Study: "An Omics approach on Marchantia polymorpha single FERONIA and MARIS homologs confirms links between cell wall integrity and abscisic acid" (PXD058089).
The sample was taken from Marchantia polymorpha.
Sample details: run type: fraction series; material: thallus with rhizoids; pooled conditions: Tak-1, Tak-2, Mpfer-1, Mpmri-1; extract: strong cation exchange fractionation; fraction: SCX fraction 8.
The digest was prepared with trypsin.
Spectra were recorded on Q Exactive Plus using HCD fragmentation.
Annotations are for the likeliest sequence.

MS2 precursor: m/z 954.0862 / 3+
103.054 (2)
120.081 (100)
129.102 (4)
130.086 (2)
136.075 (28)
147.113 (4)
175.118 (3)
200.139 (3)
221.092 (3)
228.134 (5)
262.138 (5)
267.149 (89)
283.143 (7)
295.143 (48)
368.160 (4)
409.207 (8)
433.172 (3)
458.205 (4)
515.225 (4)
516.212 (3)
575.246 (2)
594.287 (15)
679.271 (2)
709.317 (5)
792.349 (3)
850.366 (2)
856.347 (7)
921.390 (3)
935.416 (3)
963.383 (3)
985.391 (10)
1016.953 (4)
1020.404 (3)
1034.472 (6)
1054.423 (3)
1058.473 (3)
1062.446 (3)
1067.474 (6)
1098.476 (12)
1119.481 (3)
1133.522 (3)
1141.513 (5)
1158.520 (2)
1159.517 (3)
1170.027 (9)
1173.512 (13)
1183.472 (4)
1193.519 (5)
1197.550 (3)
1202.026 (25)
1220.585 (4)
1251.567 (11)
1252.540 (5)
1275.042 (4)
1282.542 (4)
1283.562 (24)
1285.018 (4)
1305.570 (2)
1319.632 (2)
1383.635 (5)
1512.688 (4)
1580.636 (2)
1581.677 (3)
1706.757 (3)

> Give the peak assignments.
120.081	immonium F
129.102	y1-H2O
130.086	y1-NH3
136.075	immonium Y
147.113	y1
221.092	internal-YG
262.138	y2
267.149	a2
295.143	b2
368.160	internal-FYG
409.207	y3
433.172	internal-YGPD
458.205	b3
515.225	b4
594.287	y5
709.317	y6
792.349	y7-CH4SO
856.347	y7
921.390	y8-CH4SO
935.416	y16++
985.391	y8
1016.953	y17++
1034.472	y9-CH4SO
1058.473	y18-H2O++
1067.474	y18++
1098.476	y9
1141.513	y20-CH4SO++
1170.027	y21-CH4SO++
1173.512	y20++
1193.519	y21-NH3++
1197.550	y10
1202.026	y21++
1220.585	y11-CH4SO
1275.042	y22-NH3++
1283.562	y22++
1383.635	y12
1512.688	y13
1706.757	y15

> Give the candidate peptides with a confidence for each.
FFYGPDTYYGHEVSVLEM(ox)DGQFDK
Match probability: 99%
Close rivals: -

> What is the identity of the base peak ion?
At m/z 120.081 the ion is immonium F, which denotes the immonium ion of phenylalanine.

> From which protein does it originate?
Phosphoribulokinase (AXG93_4225s1160, A0A176WTE0), residues 344 to 367.

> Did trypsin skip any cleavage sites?
Missed cleavages: none.